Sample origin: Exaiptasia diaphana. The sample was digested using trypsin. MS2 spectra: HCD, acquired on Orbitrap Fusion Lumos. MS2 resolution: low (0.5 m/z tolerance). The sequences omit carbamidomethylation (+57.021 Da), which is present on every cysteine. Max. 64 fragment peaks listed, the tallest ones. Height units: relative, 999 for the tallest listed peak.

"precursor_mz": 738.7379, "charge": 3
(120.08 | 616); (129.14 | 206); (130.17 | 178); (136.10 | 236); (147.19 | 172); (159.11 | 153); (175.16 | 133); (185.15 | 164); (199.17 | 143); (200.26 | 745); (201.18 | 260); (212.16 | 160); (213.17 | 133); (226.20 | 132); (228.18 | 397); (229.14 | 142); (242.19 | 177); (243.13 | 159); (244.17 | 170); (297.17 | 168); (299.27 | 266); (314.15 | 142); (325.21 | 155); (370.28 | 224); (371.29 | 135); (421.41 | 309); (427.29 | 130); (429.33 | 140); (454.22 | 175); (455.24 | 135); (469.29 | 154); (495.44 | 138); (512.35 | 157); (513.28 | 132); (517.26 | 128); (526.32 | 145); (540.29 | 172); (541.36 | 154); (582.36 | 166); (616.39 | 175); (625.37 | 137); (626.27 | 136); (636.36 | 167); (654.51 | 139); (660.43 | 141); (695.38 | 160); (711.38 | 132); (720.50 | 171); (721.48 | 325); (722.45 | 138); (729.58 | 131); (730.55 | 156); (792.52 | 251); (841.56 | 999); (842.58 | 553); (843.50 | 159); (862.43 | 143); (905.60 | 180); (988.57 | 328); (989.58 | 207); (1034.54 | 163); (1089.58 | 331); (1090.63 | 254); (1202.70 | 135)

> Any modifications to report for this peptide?
Negative.

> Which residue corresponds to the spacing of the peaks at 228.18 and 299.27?
The spacing comes out at 71.09. That corresponds to alanine (A), residue mass 71.04.

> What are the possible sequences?
NIAAVALETEITFPQVEQLK 99%

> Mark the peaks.
147.19	y1 +K
517.26	y4 +EQL
616.39	y5 +V
841.56	y7 +PQ
421.41	y7++
988.57	y8 +F
1089.58	y9 +T
1202.70	y10 +I
228.18	b2 +NI
299.27	b3 +A
370.28	b4 +A
469.29	b5 +V
540.29	b6 +A
1034.54	b19++
129.14	y1-H2O
242.19	y2-H2O
636.36	b7-NH3
200.26	a2
512.35	a6
120.08	Imm-F
842.58	y7 isotope
989.58	y8 isotope
1090.63	y9 isotope

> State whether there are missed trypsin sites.
No, none.

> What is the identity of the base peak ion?
That's y7 at m/z 841.56, in other words the last 7 residues (PQVEQLK), charge 1+.